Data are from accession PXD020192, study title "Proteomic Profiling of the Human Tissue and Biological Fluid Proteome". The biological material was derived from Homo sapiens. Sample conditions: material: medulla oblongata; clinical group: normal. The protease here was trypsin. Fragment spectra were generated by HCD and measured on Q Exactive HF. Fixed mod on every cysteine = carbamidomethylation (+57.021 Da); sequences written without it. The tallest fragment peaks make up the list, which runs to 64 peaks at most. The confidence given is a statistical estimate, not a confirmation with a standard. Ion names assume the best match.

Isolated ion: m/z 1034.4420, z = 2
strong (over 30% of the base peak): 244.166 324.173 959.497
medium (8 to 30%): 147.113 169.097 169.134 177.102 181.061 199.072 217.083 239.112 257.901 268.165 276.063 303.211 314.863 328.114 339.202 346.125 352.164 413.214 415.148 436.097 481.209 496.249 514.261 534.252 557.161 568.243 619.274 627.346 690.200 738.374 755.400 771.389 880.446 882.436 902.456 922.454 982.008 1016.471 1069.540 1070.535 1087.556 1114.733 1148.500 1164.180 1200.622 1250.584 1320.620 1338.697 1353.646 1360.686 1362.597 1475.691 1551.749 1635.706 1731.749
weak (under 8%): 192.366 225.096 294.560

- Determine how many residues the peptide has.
  Its length is 18 residues.

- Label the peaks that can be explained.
  199.07 b_2-H2O
217.08 b_2
328.11 b_3-H2O
346.13 b_3
413.21 y_4
415.15 b_4-H2O
436.10 internal CDC
496.25 y_5-H2O
514.26 y_5
627.35 y_6
690.20 b_6-H2O
738.37 y_7-NH3
755.40 y_7
902.46 y_8
959.50 y_9
1069.54 y_10-H2O
1070.54 y_10-NH3
1087.56 y_10
1200.62 y_11
1360.69 y_12
1475.69 y_13
1635.71 y_14

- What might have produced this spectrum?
  1. ESESCDCLQGFQLTHSLG, probability 0.99

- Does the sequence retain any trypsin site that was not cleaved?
  Missed cleavages: none.

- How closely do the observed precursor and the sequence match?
  The mass error is +1.0 ppm, as the calculated m/z is 1034.4410.

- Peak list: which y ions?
  y4, y5, y6, y7, y8, y9, y10, y11, y12, y13 and y14.

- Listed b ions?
  b2 and b3.